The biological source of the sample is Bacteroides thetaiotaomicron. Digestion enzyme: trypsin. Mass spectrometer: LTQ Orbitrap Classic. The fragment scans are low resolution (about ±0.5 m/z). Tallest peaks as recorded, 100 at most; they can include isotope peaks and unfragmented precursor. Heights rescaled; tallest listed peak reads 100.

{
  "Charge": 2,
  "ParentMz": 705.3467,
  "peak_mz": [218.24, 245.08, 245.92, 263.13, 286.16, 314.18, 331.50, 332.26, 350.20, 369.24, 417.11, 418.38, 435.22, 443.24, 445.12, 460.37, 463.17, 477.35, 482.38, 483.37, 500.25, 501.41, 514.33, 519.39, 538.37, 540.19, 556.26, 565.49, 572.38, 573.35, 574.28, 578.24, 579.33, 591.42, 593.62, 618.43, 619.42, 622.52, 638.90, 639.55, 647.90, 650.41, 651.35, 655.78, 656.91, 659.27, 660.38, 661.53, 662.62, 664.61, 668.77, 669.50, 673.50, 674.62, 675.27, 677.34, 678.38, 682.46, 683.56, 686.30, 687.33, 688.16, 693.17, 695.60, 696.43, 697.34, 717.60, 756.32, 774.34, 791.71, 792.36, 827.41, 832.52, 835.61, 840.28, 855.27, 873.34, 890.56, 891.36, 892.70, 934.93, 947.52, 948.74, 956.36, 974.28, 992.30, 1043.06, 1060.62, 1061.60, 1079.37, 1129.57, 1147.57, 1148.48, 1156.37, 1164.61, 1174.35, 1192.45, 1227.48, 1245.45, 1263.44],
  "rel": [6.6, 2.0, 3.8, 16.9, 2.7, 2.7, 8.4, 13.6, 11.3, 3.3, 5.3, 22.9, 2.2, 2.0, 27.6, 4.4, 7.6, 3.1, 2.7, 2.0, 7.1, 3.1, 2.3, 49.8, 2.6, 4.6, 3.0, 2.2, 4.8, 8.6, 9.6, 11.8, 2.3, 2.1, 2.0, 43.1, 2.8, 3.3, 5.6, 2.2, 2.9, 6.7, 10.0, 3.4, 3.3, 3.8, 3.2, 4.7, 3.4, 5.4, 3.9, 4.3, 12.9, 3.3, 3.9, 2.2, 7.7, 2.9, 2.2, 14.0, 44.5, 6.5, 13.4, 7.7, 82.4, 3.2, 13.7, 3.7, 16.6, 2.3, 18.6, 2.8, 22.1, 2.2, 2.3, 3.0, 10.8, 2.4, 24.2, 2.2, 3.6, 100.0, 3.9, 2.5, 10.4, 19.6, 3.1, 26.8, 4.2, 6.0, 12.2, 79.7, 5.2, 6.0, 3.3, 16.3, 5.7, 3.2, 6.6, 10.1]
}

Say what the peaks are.
y2 = 218.24; b2-H2O = 245.08; b2 = 263.13; b3-H2O = 332.26; b3 = 350.20; y4 = 418.38; a4 = 435.22; b4-H2O = 445.12; b4 = 463.17; y5 = 519.39; y11++ = 574.28; b5 = 578.24; b5 iso1 = 579.33; y6 = 618.43; y6 iso1 = 619.42; y12++ = 647.90; b6-H2O = 675.27; b6 = 693.17; p-H2O++ = 696.43; y7 = 717.60; b7-H2O = 774.34; b7 = 792.36; y8 = 832.52; b8-H2O = 873.34; b8 = 891.36; y9 = 947.52; y10 = 1060.62; y11-H2O = 1129.57; y11 = 1147.57; y11 iso1 = 1148.48; a11 = 1164.61

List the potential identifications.
DM[Oxidation]SLDDVVTSIAK [confident, 99%]

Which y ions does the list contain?
y2, y4, y5, y6, y7, y8, y9, y10, y11 and y12.

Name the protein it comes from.
Pyrophosphate--fructose 6-phosphate 1-phosphotransferase (pfp, A0AB38UJ07), residues 277 to 289.

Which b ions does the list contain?
b2, b3, b4, b5, b6, b7 and b8.

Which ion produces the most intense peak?
The ion at m/z 947.52 is y9, corresponding to the last 9 residues (DDVVTSIAK), charge 1+.